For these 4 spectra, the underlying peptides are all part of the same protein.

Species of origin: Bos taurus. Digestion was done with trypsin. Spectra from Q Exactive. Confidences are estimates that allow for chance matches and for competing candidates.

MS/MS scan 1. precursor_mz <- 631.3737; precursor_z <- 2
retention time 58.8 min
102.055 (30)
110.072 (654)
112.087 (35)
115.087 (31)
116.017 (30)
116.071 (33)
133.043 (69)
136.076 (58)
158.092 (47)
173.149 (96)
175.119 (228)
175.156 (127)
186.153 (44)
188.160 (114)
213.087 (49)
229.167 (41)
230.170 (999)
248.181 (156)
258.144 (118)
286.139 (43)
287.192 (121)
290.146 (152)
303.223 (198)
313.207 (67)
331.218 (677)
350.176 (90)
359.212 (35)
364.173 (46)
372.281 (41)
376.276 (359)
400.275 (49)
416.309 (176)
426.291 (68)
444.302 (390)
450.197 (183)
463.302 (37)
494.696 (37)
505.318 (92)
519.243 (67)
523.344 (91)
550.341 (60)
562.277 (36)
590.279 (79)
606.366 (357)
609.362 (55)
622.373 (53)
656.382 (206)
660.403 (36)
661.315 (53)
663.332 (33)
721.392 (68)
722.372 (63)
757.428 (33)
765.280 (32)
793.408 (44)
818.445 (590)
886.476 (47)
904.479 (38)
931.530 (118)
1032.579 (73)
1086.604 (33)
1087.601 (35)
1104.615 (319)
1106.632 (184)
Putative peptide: [TMT6plex]-TLPDTEK[TMT6plex] - 0.99
Matched peaks: 230.170 [cleaved tag], 331.218 [b1], 818.445 [y5], 444.302 [b2], 376.276 [y1], 606.366 [y3], 656.382 [b4], 303.223 [a1], 416.309 [a2], 931.530 [y6], 505.318 [y2], 523.344 [b3-H2O], 426.291 [b2-H2O], 721.392 [y4], 622.373 [p-H2O++], 213.087 [int. PD], 886.476 [b6], 757.428 [b5], 102.055 [Imm-E]

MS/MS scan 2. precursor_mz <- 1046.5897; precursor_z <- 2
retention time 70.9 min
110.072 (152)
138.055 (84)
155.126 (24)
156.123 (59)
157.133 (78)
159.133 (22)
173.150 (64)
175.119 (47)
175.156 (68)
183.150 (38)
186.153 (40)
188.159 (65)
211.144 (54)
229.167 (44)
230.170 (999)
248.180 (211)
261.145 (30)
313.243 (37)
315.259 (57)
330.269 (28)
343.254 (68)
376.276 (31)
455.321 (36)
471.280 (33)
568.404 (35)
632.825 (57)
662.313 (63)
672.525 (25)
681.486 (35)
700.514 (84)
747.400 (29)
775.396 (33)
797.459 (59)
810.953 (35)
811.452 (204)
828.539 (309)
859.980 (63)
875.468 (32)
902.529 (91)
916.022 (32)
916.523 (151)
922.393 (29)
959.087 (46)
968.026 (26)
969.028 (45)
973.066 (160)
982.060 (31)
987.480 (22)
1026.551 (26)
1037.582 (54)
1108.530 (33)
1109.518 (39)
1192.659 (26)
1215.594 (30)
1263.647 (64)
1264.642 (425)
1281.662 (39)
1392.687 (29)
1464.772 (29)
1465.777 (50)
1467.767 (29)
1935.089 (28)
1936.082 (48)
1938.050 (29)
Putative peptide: [TMT6plex]-LK[TMT6plex]EC[Carbamidomethyl]C[Carbamidomethyl]DK[TMT6plex]PLLE - 0.99
Matched peaks: 230.170 [cleaved tag], 1264.642 [b6], 828.539 [y5], 811.452 [b7++], 973.066 [b10++], 916.523 [b9++], 700.514 [b2], 343.254 [b1], 859.980 [b8++], 632.825 [b6++], 315.259 [a1], 1037.582 [p-H2O++], 568.404 [int. K[TMT6plex]PL], 681.486 [int. K[TMT6plex]PLL], 471.280 [y4], 875.468 [y10++], 261.145 [y2]

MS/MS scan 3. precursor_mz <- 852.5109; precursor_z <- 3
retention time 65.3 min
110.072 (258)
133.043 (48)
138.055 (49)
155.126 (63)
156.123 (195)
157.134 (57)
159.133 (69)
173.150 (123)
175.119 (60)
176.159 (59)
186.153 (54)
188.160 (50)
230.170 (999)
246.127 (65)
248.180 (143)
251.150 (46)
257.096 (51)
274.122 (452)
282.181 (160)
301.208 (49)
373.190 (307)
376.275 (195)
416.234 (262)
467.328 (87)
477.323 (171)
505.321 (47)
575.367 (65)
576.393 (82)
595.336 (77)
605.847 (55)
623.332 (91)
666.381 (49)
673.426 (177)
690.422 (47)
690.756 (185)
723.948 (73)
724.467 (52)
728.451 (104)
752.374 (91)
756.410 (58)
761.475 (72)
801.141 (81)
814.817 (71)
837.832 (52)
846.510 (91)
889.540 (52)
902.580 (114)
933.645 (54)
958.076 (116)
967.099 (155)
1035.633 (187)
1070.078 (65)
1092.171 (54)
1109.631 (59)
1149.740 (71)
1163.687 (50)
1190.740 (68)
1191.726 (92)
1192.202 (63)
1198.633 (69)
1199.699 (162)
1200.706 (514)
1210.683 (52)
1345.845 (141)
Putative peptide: LC[Carbamidomethyl]VLHEK[TMT6plex]TPVSEK[TMT6plex]VTK[TMT6plex] - 0.99
Matched peaks: 230.170 [cleaved tag], 274.122 [b2], 373.190 [b3], 110.072 [Imm-H], 376.275 [y1], 1035.633 [y12++], 673.426 [y8++], 477.323 [y2], 967.099 [y11++], 1345.845 [y8], 902.580 [y10++], 728.451 [y13+++], 846.510 [p-H2O+++], 623.332 [b5], 752.374 [b6], 467.328 [y4++], 576.393 [y3], 595.336 [a5], 723.948 [y9++], 761.475 [y14+++], 814.817 [y15+++], 575.367 [y6++], 246.127 [a2], 1109.631 [b7], 605.847 [b8++], 933.645 [y4], 1092.171 [y13++], 1210.683 [b8], 133.043 [Imm-C(cam)], 251.150 [int. LH]

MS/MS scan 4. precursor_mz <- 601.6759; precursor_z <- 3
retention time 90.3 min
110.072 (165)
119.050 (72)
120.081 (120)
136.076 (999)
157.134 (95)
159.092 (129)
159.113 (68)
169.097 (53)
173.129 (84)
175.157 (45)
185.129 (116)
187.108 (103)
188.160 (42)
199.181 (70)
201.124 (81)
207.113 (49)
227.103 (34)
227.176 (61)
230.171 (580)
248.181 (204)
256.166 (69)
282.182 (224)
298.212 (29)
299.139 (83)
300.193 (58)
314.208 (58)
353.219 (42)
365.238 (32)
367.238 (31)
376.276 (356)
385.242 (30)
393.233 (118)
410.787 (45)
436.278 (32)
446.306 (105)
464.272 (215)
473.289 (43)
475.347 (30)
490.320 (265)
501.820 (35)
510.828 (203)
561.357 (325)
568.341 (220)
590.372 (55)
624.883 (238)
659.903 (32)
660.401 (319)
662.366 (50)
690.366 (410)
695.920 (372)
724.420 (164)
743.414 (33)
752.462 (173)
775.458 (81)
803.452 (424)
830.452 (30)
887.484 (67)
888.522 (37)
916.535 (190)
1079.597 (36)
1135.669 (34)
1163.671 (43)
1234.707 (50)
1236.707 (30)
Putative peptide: [TMT6plex]-YAPELLYYANK[TMT6plex] - 0.99
Matched peaks: 136.076 [Imm-Y], 230.171 [cleaved tag], 803.452 [b5], 690.366 [b4], 376.276 [y1], 561.357 [y3], 490.320 [y2], 464.272 [b2], 916.535 [b6], 724.420 [y4], 393.233 [b1], 775.458 [a5], 199.181 [int. LL-CO], 887.484 [y5], 227.176 [int. LL], 169.097 [int. AP], 473.289 [y2-NH3], 1079.597 [b7], 227.103 [int. PE], 436.278 [a2], 365.238 [a1]

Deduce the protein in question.
Albumin (ALB, P02769).

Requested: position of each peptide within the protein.
YAPELLYYANK (173-183), LKECCDKPLLE (298-308), LCVLHEKTPVSEKVTK (483-498), TLPDTEK (538-544).

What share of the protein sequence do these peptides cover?
Residue count: 45 covered of 607 total (7%).